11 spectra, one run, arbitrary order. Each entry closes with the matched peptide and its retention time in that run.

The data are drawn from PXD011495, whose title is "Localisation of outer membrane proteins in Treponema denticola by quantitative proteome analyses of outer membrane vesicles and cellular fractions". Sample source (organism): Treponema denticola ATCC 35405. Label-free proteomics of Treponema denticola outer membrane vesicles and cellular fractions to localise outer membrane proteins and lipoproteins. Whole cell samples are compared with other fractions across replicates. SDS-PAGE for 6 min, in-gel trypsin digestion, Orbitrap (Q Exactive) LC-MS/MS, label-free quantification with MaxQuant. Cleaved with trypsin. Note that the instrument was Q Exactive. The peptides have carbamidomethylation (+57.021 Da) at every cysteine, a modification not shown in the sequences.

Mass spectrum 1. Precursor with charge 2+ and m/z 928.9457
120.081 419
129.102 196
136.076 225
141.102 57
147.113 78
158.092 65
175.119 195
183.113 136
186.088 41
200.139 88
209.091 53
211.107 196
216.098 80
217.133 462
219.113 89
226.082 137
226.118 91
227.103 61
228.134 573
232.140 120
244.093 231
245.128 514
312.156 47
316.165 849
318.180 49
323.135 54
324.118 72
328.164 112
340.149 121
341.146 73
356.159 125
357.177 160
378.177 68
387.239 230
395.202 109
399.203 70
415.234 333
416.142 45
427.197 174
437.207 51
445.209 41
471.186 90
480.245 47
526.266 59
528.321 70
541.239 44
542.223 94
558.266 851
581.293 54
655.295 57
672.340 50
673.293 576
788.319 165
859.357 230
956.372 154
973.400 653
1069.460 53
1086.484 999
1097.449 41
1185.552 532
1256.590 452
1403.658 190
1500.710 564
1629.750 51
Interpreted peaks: 120.08 [imm. F], 136.08 [imm. Y], 158.09 [y1-17], 175.12 [y1], 186.09 [int. NA], 200.14 [a2], 209.09 [int. EP-18], 211.11 [b2-17], 216.10 [int. NE-28], 217.13 [int. PF-28], 219.11 [int. FA], 226.08 [int. NE-18], 227.10 [int. EP], 228.13 [b2], 232.14 [y2], 244.09 [int. NE], 245.13 [int. PF], 316.17 [int. PFA], 318.18 [int. FAV], 323.14 [int. NEP-18], 340.15 [b3-17], 341.15 [int. NEP], 357.18 [b3], 378.18 [y3-17], 395.20 [y3], 415.23 [int. PFAV], 416.14 [int. NADD], 437.21 [b4-17], 445.21 [int. EPFA], 528.32 [int. PFAVI], 541.24 [y4-17], 558.27 [y4], 672.34 [b6], 673.29 [y5], 788.32 [y6], 859.36 [y7], 956.37 [y8-17], 973.40 [y8], 1069.46 [y9-17], 1086.48 [y9], 1185.55 [y10], 1256.59 [y11], 1403.66 [y12], 1500.71 [y13], 1629.75 [y14]
Proposed peptide: INEPFAVINADDYYGR, probability 99%
Eluted at 75.2 min

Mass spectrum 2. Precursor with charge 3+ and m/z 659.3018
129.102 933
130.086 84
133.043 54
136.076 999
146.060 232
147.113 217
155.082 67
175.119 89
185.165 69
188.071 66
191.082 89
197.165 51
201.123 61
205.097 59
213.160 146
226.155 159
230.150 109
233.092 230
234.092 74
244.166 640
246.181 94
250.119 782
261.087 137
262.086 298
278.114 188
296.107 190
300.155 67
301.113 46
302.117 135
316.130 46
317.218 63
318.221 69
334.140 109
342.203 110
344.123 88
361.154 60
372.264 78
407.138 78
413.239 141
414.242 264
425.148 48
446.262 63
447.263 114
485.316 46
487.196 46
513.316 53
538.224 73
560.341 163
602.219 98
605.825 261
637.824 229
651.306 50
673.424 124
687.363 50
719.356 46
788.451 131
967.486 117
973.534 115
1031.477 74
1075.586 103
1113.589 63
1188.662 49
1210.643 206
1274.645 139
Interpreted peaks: 129.10 [y1-18], 130.09 [y1-17], 133.04 [imm. C(cam)], 136.08 [imm. Y], 147.11 [y1], 155.08 [int. PG], 201.12 [int. LS], 226.16 [y2-18], 230.15 [int. TK], 234.09 [int. TC-28], 244.17 [y2], 250.12 [a2], 261.09 [b2-17], 262.09 [int. TC], 278.11 [b2], 301.11 [int. GQD], 302.12 [int. PGM[+15.9949]], 361.15 [b3-18], 372.26 [y3], 407.14 [int. YTC-18], 425.15 [int. YTC], 487.20 [int. PGM[+15.9949]GQ], 560.34 [y5], 605.83 [y12-64(2+)], 637.82 [y12(2+)], 673.42 [y6], 719.36 [y13(2+)], 788.45 [y7], 973.53 [y9], 1113.59 [y11-64], 1210.64 [y12-64], 1274.65 [y12]
Proposed peptide: NYTCYPGM[+15.9949]GQDLSTKPK, probability 99%
Eluted at 36.5 min

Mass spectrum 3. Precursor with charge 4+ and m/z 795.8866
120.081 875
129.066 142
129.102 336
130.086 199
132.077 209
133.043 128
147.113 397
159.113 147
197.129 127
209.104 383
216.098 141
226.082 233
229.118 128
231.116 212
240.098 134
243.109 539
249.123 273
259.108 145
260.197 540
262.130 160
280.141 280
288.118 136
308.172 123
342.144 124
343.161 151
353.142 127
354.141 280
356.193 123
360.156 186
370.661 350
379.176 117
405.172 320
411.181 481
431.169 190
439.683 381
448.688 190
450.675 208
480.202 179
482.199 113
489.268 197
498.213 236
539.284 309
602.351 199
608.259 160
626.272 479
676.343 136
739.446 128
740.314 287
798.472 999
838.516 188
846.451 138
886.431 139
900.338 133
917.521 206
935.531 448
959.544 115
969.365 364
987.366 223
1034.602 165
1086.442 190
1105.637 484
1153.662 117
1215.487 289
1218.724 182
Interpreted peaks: 120.08 [imm. F], 129.07 [int. GA], 129.10 [y1-18], 130.09 [y1-17], 133.04 [imm. C(cam)], 147.11 [y1], 197.13 [int. PV], 209.10 [b2], 216.10 [int. SQ], 229.12 [int. VE], 243.11 [int. QN], 249.12 [int. FT], 260.20 [y2], 262.13 [b3-18], 280.14 [b3], 288.12 [int. TEG], 308.17 [int. AVH], 343.16 [int. IND], 356.19 [int. NQI], 370.66 [b7(2+)], 411.18 [b4], 450.68 [b8(2+)], 480.20 [b5-18], 489.27 [y4], 498.21 [b5], 539.28 [int. PVIND], 602.35 [y5], 626.27 [b6], 740.31 [b7], 798.47 [y7], 900.34 [b8], 917.52 [y8-18], 935.53 [y8], 969.37 [b9-18], 1034.60 [y9], 1086.44 [b10], 1105.64 [y10], 1215.49 [b11], 1218.72 [y11]
Proposed peptide: HAAMSQNCSVEFTEGANQIAVHPVINDIK, probability 99%
Eluted at 64.8 min

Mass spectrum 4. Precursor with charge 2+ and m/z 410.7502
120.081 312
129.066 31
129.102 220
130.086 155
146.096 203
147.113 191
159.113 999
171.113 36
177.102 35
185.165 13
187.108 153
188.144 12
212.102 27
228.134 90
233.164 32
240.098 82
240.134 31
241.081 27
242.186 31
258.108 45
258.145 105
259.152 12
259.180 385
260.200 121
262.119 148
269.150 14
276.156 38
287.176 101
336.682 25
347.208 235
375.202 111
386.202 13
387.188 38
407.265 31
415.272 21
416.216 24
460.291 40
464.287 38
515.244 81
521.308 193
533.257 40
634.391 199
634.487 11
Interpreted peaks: 120.08 [imm. F], 129.10 [y1-18], 130.09 [y1-17], 147.11 [y1], 159.11 [a2], 171.11 [int. LG], 187.11 [b2], 228.13 [int. LGG], 242.19 [y2-18], 260.20 [y2], 262.12 [int. GGF], 375.20 [int. LGGF], 407.27 [y3], 464.29 [y4], 521.31 [y5], 634.39 [y6]
Proposed peptide: SVLGGFLK, probability 99%
Eluted at 66.3 min

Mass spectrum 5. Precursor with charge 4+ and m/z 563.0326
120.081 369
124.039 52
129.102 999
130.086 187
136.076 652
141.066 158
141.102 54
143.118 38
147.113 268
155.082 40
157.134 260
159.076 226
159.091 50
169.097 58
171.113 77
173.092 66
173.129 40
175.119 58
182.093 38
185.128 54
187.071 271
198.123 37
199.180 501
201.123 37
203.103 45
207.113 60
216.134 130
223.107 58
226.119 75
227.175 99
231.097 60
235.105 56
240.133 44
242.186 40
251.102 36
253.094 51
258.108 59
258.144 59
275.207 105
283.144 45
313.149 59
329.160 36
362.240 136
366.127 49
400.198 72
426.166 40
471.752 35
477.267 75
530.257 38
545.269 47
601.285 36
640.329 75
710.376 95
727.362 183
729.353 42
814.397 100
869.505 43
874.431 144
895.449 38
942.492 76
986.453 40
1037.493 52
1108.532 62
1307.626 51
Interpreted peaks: 120.08 [imm. F], 129.10 [y1-18], 130.09 [y1-17], 136.08 [imm. Y], 143.12 [int. IG-28], 147.11 [y1], 155.08 [int. AT-18], 159.08 [int. GE-28], 171.11 [int. IG], 173.09 [int. AT], 187.07 [int. GE], 198.12 [int. SK-18], 199.18 [a2], 207.11 [int. AY-28], 216.13 [int. SK], 223.11 [int. SY-28], 227.18 [b2], 235.11 [int. AY], 251.10 [int. SY], 258.11 [int. GEA], 275.21 [y2], 362.24 [y3], 366.13 [int. SYD], 471.75 [b9(2+)], 477.27 [y4], 640.33 [y5], 727.36 [y6], 814.40 [b8], 874.43 [y7], 942.49 [b9], 1037.49 [y8], 1108.53 [y9], 1307.63 [y11]
Proposed peptide: IIGEATDNKAQAYFSYDSKK, probability 99%
Eluted at 47.8 min

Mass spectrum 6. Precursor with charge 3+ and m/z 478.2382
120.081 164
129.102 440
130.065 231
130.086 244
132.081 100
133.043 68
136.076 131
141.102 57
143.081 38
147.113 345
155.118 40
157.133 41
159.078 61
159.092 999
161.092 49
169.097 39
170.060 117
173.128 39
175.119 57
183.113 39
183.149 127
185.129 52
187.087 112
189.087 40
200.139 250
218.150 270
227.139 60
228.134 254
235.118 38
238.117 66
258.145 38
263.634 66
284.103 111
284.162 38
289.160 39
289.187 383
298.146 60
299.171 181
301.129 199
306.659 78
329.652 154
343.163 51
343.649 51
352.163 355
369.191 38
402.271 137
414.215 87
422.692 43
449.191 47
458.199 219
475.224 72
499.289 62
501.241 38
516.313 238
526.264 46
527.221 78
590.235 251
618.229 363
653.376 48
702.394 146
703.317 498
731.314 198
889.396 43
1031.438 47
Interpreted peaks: 129.10 [y1-18], 130.09 [y1-17], 133.04 [imm. C(cam)], 143.08 [int. AA], 147.11 [y1], 157.13 [int. IA-28], 159.08 [a2], 159.09 [imm. W], 185.13 [int. IA], 200.14 [y2-18], 218.15 [y2], 228.13 [int. NI], 289.19 [y3], 299.17 [int. NIA], 301.13 [int. WN], 402.27 [y4], 414.22 [int. LWN], 458.20 [b4], 499.29 [y5-17], 516.31 [y5], 590.24 [a5], 618.23 [b5], 702.39 [y6], 703.32 [a6], 731.31 [b6], 1031.44 [b8]
Proposed peptide: GERDCLWNIAAK, probability 99%
Eluted at 53.5 min

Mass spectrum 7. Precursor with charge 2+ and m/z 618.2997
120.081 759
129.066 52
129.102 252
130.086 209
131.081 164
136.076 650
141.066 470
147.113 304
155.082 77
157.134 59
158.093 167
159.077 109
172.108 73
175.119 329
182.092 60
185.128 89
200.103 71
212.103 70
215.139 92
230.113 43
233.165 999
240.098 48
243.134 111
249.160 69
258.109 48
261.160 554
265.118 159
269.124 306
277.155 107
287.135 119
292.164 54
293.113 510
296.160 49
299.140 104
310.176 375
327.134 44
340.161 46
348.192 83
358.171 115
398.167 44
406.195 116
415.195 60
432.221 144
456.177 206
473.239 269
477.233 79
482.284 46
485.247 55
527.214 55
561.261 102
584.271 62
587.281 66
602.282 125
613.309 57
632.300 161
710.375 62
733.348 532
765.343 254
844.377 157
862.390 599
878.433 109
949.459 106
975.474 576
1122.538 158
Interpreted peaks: 129.10 [y1-18], 130.09 [y1-17], 131.08 [a2], 136.08 [imm. Y], 141.07 [b2-18], 147.11 [y1], 159.08 [b2], 269.12 [b3-18], 287.14 [b3], 292.16 [y2-18], 310.18 [y2], 340.16 [b4-18], 348.19 [int. AIY], 358.17 [b4], 406.20 [int. IYE], 456.18 [int. YEY], 473.24 [y3], 477.23 [int. AIYE], 584.27 [y4-18], 602.28 [y4], 765.34 [y5], 878.43 [y6], 949.46 [y7]
Proposed peptide: GTQAIYEYYK, probability 99%
Probable co-eluting peptide: NRVDQLTEANPMLGHR, 3+, precursor 617.65. Ions: 175.12 [y1], 482.28 [y4], 485.25 [b4], 613.31 [b5], 710.38 [y6]
Eluted at 48.1 min

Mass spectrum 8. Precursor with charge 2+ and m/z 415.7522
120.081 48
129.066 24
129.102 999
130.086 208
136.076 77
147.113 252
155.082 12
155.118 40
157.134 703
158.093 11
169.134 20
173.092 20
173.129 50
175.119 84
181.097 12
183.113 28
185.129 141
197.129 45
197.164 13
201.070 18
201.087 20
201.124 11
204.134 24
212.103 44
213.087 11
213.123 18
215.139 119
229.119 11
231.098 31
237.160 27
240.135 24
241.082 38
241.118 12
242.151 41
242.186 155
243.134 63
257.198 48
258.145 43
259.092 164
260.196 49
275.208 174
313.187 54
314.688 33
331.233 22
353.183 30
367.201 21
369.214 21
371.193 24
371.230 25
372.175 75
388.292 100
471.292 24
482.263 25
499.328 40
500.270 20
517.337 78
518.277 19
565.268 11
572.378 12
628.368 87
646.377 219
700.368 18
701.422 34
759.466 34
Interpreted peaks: 129.10 [y1-18], 130.09 [y1-17], 147.11 [y1], 157.13 [a2], 185.13 [b2], 215.14 [int. LE-28], 231.10 [int. EE-28], 241.08 [int. EE-18], 242.19 [int. LK], 243.13 [int. LE], 257.20 [y2-18], 259.09 [int. EE], 275.21 [y2], 314.69 [y5-18(2+)], 371.23 [y6-18(2+)], 372.18 [int. LEE], 388.29 [y3], 499.33 [y4-18], 500.27 [int. EELK], 517.34 [y4], 628.37 [y5-18], 646.38 [y5], 759.47 [y6]
Proposed peptide: ALEELKK, probability 99%
Eluted at 25.0 min

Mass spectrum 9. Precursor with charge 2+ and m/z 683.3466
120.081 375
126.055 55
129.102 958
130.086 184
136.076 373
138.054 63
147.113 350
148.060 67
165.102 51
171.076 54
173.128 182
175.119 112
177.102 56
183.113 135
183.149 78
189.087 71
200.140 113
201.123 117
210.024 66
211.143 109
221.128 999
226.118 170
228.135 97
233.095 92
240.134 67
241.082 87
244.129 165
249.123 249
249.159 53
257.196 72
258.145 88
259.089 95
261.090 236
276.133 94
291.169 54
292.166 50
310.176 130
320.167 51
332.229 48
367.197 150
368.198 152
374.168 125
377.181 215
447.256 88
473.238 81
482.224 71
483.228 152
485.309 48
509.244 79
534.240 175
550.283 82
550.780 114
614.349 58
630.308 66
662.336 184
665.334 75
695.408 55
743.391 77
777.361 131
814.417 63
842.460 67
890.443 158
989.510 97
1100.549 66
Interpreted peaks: 120.08 [imm. F], 148.06 [y1], 221.13 [a2], 249.12 [b2], 259.09 [y2-18], 377.18 [b3], 485.31 [int. LDKK], 534.24 [y4], 550.28 [y9-18(2+)], 550.78 [y9-17(2+)], 662.34 [y5], 777.36 [y6], 890.44 [y7], 989.51 [y8], 1100.55 [y9-17]
Proposed peptide: TFQVLDKKEEE, probability 99%
Eluted at 37.9 min

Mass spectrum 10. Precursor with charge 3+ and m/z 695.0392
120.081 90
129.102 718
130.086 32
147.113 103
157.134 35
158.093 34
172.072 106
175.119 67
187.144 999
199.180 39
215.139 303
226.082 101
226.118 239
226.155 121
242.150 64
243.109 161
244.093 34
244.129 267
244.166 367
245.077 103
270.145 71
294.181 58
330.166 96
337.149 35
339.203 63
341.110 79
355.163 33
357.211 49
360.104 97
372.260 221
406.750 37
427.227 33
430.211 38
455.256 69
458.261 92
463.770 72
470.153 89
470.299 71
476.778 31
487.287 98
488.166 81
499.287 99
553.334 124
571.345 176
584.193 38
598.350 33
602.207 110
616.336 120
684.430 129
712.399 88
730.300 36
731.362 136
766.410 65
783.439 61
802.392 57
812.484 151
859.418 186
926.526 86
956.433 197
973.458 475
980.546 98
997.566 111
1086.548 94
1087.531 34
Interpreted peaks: 129.10 [y1-18], 130.09 [y1-17], 147.11 [y1], 172.07 [int. NG], 187.14 [a2], 215.14 [b2], 226.16 [y2-18], 242.15 [int. IQ], 243.11 [int. QN], 244.09 [int. GAD], 244.13 [int. DK], 244.17 [y2], 245.08 [int. DE], 330.17 [b3], 357.21 [int. LDK], 360.10 [int. DED], 372.26 [y3], 406.75 [b7(2+)], 427.23 [int. IQNA], 430.21 [y8(2+)], 455.26 [b8-17(2+)], 458.26 [b4], 463.77 [b8(2+)], 470.30 [int. LDKL], 487.29 [y4], 499.29 [b9(2+)], 553.33 [b5-18], 571.35 [b5], 616.34 [y5], 684.43 [b6], 731.36 [y6], 802.39 [y7], 812.48 [b7], 859.42 [y8], 926.53 [b8], 956.43 [y9-17], 973.46 [y9], 980.55 [b9-17], 997.57 [b9], 1086.55 [y10]
Proposed peptide: TLDKLIQNAINGADEDKPK, probability 99%
Eluted at 66.9 min

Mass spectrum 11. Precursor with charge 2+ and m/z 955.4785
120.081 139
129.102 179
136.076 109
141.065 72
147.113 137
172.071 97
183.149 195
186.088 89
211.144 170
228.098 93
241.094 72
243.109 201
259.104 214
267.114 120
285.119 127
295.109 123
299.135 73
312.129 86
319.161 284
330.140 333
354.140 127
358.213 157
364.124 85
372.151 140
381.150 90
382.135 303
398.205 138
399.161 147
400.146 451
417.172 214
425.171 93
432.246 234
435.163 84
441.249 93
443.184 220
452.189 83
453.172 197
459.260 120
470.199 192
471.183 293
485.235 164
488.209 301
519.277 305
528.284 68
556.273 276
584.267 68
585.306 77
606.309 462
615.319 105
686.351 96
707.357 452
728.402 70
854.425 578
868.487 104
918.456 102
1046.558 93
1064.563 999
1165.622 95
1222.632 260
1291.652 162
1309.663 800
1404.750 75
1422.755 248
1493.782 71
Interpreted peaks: 120.08 [imm. F], 129.10 [y1-18], 141.07 [b2-18], 147.11 [y1], 172.07 [int. GN], 183.15 [int. PI-28], 186.09 [int. NA], 211.14 [int. PI], 228.10 [b3-18], 241.09 [int. SGN-18], 243.11 [int. GNA], 259.10 [int. SGN], 285.12 [b4-18], 319.16 [y3], 330.14 [int. SGNA], 358.21 [int. PIF], 399.16 [b5-18], 400.15 [b5-17], 417.17 [b5], 432.25 [y4], 459.26 [int. TPIF], 470.20 [b6-18], 471.18 [b6-17], 488.21 [b6], 519.28 [y5], 584.27 [b7-17], 606.31 [y6], 707.36 [y7], 854.43 [y8], 1046.56 [y10-18], 1064.56 [y10], 1222.63 [y12], 1291.65 [y13-18], 1309.66 [y13], 1422.76 [y14], 1493.78 [y15]
Proposed peptide: ASSGNAISGTPIFTSSLGDK, probability 99%
Eluted at 66.2 min